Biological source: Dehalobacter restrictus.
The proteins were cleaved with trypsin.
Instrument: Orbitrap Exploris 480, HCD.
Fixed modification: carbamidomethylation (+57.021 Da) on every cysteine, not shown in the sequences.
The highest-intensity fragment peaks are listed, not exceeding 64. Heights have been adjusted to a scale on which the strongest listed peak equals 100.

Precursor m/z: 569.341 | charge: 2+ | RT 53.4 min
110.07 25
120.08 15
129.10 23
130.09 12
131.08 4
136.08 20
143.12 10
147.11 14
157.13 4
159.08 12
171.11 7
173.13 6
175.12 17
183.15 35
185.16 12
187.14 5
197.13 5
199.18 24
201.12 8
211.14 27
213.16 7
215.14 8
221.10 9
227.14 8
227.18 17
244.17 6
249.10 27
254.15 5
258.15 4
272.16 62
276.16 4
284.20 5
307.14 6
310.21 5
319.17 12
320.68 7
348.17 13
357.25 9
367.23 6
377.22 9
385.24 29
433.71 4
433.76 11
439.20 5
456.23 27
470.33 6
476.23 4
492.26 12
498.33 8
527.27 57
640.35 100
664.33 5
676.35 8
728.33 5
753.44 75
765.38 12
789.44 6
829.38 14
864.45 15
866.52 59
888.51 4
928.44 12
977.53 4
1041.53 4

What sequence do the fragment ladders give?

Precursor: m/z 569.341; charge: 2+; neutral mass: 1136.667 Da.

For the y series, read from the C-terminus and start from water plus a proton (19.018):
y1 175.12: +156.10 = R
y3 319.17: +144.05 = a gap that may be G + S (this step gives no order)
y4 456.23: +137.06 = H
y5 527.27: +71.04 = A
y6 640.35: +113.08 = L/I
y7 753.44: +113.09 = L/I
y8 866.52: +113.08 = L/I
What is left from the last y ion to MH+: 271.15 = a gap that this step does not resolve

b series (read from the N-terminus; start 1.007, a proton):
b2 159.08: +158.07 = a gap that may be A + S, or G + T (this step gives no order)
b3 272.16: +113.08 = L/I
b4 385.24: +113.08 = L/I
b5 498.33: +113.09 = L/I

Combined: [158.07 Da]LLLLAH[144.05 Da]R. These steps give only the mass of each gap. I and L are not distinguished.

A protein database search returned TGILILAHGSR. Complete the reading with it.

Gap 158.07 -> TG (158.069)
Gap 144.05 -> GS (144.053)
Whole peptide: calculated 1136.667 Da, measured 1136.667.

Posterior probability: 99%
Labelled peaks:
m/z 110.07: immonium H
m/z 131.08: a2+
m/z 143.12: int(GI-CO)
m/z 159.08: b2+
m/z 171.11: int(GI)
m/z 175.12: y1+
m/z 199.18: int(IL-CO)
m/z 227.18: int(IL)
m/z 244.17: a3+
m/z 254.15: b3-H2O+
m/z 272.16: b3+
m/z 284.20: int(GIL)
m/z 319.17: y3+
m/z 320.68: y6++
m/z 357.25: a4+
m/z 367.23: b4-H2O+
m/z 377.22: y7++
m/z 385.24: b4+
m/z 433.76: y8++
m/z 439.20: y4-NH3+
m/z 456.23: y4+
m/z 470.33: a5+
m/z 498.33: b5+
m/z 527.27: y5+
m/z 640.35: y6+
m/z 753.44: y7+
m/z 866.52: y8+